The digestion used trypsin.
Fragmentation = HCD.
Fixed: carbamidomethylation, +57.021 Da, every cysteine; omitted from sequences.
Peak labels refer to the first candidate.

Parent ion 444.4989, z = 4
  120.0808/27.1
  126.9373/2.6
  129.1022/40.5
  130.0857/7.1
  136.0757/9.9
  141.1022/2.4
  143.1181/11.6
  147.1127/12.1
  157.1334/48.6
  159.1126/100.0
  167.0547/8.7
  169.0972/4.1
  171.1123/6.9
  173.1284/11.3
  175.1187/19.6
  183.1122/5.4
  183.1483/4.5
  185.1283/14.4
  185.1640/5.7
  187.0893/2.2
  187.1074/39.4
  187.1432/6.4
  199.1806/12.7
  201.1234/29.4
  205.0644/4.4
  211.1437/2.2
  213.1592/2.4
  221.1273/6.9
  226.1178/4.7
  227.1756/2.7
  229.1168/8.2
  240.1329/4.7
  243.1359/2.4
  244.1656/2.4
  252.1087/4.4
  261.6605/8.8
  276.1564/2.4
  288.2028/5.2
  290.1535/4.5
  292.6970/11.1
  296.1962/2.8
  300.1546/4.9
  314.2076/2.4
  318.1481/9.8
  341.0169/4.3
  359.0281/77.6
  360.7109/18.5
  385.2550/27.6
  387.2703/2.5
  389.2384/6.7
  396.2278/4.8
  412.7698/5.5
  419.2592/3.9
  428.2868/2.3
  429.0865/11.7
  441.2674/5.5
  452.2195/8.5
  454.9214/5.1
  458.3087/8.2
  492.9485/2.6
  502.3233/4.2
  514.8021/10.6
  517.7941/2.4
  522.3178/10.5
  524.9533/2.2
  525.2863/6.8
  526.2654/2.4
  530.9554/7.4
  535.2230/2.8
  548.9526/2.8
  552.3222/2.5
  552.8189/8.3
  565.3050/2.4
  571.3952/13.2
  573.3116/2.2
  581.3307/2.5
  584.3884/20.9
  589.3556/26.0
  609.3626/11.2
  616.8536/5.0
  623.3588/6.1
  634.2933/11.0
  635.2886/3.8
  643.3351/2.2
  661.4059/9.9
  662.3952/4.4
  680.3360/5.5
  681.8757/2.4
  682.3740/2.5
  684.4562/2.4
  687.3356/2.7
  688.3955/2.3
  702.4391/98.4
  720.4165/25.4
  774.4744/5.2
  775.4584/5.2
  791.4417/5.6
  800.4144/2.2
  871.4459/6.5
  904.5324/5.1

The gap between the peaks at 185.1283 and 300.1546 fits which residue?
The gap is 115.0263, which matches aspartate (D), residue mass 115.0269.

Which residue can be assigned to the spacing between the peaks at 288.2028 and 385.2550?
Observed 97.0522, residue mass 97.0528, matched to proline (P).

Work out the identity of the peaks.
y1 +R: 175.1187
y2 +I: 288.2028
y3 +P: 385.2550
y4 +H: 522.3178
y4^2+: 261.6605
y5 +T: 623.3588
y6 +P: 720.4165
y6^2+: 360.7109
y7 +A: 791.4417
y7^2+: 396.2278
y8 +L: 904.5324
y10^2+ +KE: 581.3307
y12^2+ +SN: 681.8757
y12^3+: 454.9214
y14^3+ +DL: 530.9554
b2 +AL: 185.1283
b3 +D: 300.1546
b8: 871.4459
a2: 157.1334
y12^2+ isotope: 682.3740

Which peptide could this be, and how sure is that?
ALDLSNKELAPTHPIR, 99%

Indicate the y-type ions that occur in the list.
y1, y2, y3, y4, y5, y6, y7, y8, y10, y12 and y14.